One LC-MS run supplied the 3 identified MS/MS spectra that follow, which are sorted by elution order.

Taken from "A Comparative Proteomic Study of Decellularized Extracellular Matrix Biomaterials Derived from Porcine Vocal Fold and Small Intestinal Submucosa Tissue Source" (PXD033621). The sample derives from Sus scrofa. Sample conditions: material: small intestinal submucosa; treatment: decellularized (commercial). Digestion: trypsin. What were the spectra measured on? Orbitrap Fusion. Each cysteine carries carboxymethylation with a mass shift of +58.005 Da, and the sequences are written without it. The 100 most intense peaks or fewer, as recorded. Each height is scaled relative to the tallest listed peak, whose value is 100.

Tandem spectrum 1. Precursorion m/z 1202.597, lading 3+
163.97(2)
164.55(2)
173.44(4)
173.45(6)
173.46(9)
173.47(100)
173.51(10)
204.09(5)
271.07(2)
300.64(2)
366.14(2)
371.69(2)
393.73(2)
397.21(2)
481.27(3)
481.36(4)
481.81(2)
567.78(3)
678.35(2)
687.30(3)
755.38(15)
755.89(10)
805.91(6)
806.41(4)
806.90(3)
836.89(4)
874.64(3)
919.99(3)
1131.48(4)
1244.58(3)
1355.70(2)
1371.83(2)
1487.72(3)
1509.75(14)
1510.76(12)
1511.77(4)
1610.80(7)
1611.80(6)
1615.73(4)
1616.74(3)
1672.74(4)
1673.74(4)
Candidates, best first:
  KLDDQSEDEALELEGPLITPGPGSIYSSPGLYSK	90%
Modifications: none
Matched intensity: 40%
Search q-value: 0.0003
Fragment ions:
y3	397.21
y13	1355.70
y13^2	678.35
y15	1509.75
y15^2	755.38
y16	1610.80
y16^2	805.91
b10	1131.48
b11	1244.58
b12^2	687.30
b14	1615.73
b15	1672.74
b15^2	836.89
y15^2 iso1	755.89
y16^2 iso1	806.41
y15 iso1	1510.76
y15 iso2	1511.77
y16 iso1	1611.80
b14 iso1	1616.74
b15 iso1	1673.74

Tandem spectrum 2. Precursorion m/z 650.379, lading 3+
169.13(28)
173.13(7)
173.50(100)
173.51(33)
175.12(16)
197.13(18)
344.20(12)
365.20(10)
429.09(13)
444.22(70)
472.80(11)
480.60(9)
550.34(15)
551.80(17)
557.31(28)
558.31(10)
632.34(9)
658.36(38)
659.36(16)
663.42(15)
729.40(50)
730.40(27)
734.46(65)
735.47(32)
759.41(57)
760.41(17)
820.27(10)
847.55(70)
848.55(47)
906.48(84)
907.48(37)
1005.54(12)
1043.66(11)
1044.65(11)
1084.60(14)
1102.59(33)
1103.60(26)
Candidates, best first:
  VHLTVLALPVFTTLPGDR	99%
Modifications: none
Matched intensity: 73%
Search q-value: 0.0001
Fragment ions:
y1	175.12
y4	444.22
y5	557.31
y6	658.36
y7	759.41
y8	906.48
y9	1005.54
y10	1102.59
y10^2	551.80
b5	550.34
b6	663.42
b7	734.46
b8	847.55
b9^2	472.80
b10	1043.66
y10-H2O	1084.60
internal PV-CO	169.13
internal PV	197.13
internal PVF	344.20
y6 iso1	659.36
b7 iso1	735.47
y7 iso1	760.41
b8 iso1	848.55
y8 iso1	907.48
y10 iso1	1103.60

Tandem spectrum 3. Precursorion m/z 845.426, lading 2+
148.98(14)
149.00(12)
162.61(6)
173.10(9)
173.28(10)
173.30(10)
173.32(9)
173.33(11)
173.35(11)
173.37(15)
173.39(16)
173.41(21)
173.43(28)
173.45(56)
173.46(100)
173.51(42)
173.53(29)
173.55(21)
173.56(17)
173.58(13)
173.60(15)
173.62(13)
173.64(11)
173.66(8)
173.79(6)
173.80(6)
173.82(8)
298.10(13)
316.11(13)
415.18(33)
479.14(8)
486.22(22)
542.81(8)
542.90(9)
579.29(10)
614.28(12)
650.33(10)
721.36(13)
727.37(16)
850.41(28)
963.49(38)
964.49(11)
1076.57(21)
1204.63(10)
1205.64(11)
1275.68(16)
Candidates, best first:
  [Acetyl]-GSEVAQLLEAADFAAR	99%
Modifications: acetylation on the N-terminus
Matched intensity: 34%
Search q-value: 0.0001
Fragment ions:
y5	579.29
y6	650.33
y7	721.36
y8	850.41
y9	963.49
y10	1076.57
y11	1204.63
y12	1275.68
b3	316.11
b4	415.18
b5	486.22
b6	614.28
b7	727.37
b3-H2O	298.10
y9 iso1	964.49
y11 iso1	1205.64